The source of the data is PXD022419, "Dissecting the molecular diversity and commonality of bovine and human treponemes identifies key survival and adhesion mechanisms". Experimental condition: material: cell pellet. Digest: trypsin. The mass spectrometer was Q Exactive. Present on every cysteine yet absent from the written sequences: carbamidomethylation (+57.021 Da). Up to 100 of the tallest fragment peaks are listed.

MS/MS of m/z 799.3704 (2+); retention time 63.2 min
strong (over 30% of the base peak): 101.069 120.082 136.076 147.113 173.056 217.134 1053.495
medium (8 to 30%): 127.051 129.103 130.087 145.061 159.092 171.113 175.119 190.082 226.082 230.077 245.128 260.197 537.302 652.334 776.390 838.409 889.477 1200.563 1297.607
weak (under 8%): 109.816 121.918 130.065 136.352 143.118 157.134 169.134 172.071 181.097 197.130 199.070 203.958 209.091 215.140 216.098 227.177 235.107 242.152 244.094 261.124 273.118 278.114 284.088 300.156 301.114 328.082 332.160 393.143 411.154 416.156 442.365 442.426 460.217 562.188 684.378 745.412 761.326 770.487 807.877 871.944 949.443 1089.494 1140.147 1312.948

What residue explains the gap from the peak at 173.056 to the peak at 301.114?
With a residue mass of 128.059, glutamine (Q) matches the gap of 128.058.

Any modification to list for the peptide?
Negative.

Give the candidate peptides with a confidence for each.
- GDQPFSQWDNYLK - 99%

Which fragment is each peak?
immonium F 120.082, y1-H2O 129.103, y1-NH3 130.087, immonium Y 136.076, a2 145.061, y1 147.113, immonium W 159.092, b2 173.056, int(SQ) 216.098, int(PF-CO) 217.134, int(DN) 230.077, int(FS) 235.107, int(DQ) 244.094, int(PF) 245.128, y2 260.197, a3 273.118, int(NY) 278.114, b3-NH3 284.088, b3 301.114, int(PFS) 332.160, int(DNY) 393.143, int(WDN) 416.156, int(QPFS) 460.217, y4 537.302, y5 652.334, int(PFSQWD) 761.326, y6 838.409, y7-NH3 949.443, y8 1053.495, y9 1200.563, y10 1297.607

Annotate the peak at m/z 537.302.
At m/z 537.302: y4, corresponding to the last 4 residues (NYLK), charge 1+.

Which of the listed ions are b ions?
b2 and b3.